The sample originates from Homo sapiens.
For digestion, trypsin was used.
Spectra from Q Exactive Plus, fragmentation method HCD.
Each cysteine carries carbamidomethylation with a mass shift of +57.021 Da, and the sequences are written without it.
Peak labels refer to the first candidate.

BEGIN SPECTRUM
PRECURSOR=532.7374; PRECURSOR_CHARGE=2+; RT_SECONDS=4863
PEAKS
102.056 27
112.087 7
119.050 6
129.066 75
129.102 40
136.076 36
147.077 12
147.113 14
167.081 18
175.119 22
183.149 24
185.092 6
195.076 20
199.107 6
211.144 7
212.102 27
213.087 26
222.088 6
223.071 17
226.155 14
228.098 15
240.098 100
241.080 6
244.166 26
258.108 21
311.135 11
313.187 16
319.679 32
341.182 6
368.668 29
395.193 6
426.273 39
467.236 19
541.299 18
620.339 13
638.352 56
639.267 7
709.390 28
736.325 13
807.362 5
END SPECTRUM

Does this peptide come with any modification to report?
Yes. Modification list: phosphorylation on S7.

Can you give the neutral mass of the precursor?
Evaluating 2 × (m/z − 1.00728) gives 1063.460 Da.

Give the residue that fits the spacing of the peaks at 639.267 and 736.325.
Between the peaks lies a gap of 97.058, matching proline (P), for which the residue mass is 97.053.

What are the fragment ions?
102.06 [a1]; 129.10 [y1-H2O]; 147.11 [y1]; 185.09 [int(PD-CO)]; 213.09 [int(PD)]; 226.16 [y2-H2O]; 240.10 [b2-H2O]; 241.08 [b2-NH3]; 244.17 [y2]; 258.11 [b2]; 311.14 [b3-H2O]; 313.19 [y3-H3PO4]; 319.68 [y6-H3PO4^2]; 368.67 [y6^2]; 426.27 [y4-H3PO4]; 541.30 [y5-H3PO4]; 638.35 [y6-H3PO4]; 639.27 [y5]; 709.39 [y7-H3PO4]; 736.33 [y6]; 807.36 [y7]

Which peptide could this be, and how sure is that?
EQAPDIS[Phospho]PK [almost certain]

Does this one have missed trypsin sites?
No missed cleavages.

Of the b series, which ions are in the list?
b2.

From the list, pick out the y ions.
y1, y2, y5, y6 and y7.